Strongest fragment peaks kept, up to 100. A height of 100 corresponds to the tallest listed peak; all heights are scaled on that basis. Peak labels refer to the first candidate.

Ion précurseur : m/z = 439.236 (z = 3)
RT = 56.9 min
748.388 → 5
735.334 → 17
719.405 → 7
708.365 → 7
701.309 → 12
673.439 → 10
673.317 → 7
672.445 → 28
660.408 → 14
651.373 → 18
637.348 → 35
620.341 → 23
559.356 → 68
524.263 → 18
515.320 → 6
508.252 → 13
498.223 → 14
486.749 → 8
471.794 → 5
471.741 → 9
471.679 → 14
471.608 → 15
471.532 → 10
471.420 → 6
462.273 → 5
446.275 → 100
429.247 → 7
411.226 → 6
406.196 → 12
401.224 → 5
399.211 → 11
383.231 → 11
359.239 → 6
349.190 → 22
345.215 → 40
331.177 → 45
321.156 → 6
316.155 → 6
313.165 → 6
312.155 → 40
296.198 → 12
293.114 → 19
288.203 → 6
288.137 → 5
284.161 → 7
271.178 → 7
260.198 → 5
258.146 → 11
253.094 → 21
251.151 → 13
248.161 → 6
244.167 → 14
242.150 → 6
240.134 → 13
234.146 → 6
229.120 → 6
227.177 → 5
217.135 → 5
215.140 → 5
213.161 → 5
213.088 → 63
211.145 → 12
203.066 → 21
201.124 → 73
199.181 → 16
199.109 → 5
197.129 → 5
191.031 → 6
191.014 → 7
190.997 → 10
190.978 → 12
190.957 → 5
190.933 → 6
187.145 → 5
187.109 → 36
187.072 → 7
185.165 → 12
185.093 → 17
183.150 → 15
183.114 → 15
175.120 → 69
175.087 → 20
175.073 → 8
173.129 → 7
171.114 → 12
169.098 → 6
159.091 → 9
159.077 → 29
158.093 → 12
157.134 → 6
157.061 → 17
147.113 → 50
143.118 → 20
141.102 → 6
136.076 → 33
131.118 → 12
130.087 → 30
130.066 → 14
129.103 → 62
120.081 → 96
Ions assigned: 129.103 (y1-18) | 130.087 (y1-17) | 147.113 (y1) | 159.077 (a2) | 159.091 (immonium W) | 187.072 (b2) | 331.177 (y2-18) | 349.190 (y2) | 401.224 (y7-17^2) | 462.273 (y3) | 498.223 (b5) | 620.341 (y5) | 719.405 (y6)
Suggested sequence: DAPDVVVSAIW[Oxidation]K (tentative, 40%) or another sequence or form (tentative, 60%)
Observed mass: 1314.686 Da

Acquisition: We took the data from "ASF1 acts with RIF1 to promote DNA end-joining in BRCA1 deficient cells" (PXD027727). This sample is of Homo sapiens origin. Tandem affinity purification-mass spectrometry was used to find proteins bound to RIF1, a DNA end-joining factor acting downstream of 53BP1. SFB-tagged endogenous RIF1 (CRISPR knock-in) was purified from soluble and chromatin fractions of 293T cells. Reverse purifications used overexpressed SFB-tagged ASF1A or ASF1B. Digestion of the proteins employed trypsin. Fragment spectra were generated by HCD and measured on Q Exactive HF.